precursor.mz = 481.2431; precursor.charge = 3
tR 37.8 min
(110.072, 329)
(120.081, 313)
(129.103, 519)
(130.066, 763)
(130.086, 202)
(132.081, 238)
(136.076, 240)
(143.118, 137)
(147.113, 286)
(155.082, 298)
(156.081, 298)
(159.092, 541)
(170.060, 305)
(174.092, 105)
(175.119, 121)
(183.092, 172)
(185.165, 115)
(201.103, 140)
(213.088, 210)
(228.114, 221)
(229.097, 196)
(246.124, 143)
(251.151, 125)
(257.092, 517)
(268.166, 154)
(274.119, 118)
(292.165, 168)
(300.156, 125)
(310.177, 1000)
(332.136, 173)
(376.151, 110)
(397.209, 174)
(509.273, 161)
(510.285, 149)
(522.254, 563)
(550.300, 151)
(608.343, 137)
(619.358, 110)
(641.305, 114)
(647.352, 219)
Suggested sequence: WSPGLELHPDYK (confidence 90%)
Modifications: none; Chemical formula: C68H96N16O19; Theoretical neutral mass: 1440.7038 Da; Bonds covered: 4 of 11; From protein: Deoxynucleoside triphosphate triphosphohydrolase SAMHD1 (SAMHD1, Q9Y3Z3); Precursor neutral mass: 1440.707 Da; Stretches of unproven order: W1-S2, P3-H8, P9-D10
Identified fragments:
110.072: immonium H
129.103: y1-H2O
130.086: y1-NH3
136.076: immonium Y
147.113: y1
159.092: immonium W
246.124: a2
268.166: internal PGL
274.119: b2
292.165: y2-H2O
300.156: internal GLE
310.177: y2
376.151: internal PDY
397.209: internal PGLE
522.254: y4
641.305: y5-H2O
647.352: internal PGLELH

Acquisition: Sample organism: Homo sapiens. Fragmentation: HCD.